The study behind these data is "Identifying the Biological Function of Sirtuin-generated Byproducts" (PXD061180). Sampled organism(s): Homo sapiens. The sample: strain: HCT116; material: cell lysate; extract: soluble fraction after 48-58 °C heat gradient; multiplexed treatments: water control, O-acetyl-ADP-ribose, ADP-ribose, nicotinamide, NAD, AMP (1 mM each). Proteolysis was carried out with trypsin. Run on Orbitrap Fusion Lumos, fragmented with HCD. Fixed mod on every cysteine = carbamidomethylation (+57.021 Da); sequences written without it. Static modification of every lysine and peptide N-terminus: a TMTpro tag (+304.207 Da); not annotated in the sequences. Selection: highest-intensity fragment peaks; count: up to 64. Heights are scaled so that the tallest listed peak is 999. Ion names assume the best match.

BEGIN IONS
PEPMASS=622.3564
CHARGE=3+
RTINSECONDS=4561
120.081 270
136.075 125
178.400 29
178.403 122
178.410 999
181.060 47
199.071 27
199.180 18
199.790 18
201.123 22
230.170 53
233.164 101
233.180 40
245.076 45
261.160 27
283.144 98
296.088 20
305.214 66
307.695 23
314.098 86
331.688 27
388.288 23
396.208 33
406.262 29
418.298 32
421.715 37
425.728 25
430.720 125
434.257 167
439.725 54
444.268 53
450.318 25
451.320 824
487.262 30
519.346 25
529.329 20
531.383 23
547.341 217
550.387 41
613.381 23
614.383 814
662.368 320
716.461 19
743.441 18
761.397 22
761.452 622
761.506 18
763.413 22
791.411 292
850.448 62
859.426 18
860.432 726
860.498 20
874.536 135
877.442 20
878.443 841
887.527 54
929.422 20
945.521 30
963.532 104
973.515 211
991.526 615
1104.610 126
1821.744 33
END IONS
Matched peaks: F immonium = 120.081, Y immonium = 136.075, internal SL = 201.123, internal IF-CO = 233.164, internal DE = 245.076, internal IF = 261.160, tag ion = 305.214, y2 2+ = 307.695, a1 = 406.262, b1 = 434.257, y1 = 451.320, a2 = 519.346, b2-H2O = 529.329, b2 = 547.341, y2 = 614.383, b3 = 662.368, y3-H2O = 743.441, y3 = 761.452, a4 = 763.413, b4 = 791.411, a5 = 850.448, b5-H2O = 860.432, y4 = 874.536, b5 = 878.443, a6 = 963.532, b6-H2O = 973.515, b6 = 991.526, b7 = 1104.610
Proposed peptide: EIDESLIFYK
Confidence: firm
Could also be: -
Calculated mass: 1864.0479 Da
Bonds covered: 9 of 9
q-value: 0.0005
Source protein: Mesothelin (MSLN, Q13421)
Location: 310-319
Organism: Homo sapiens
Precursor neutral mass: 1864.047 Da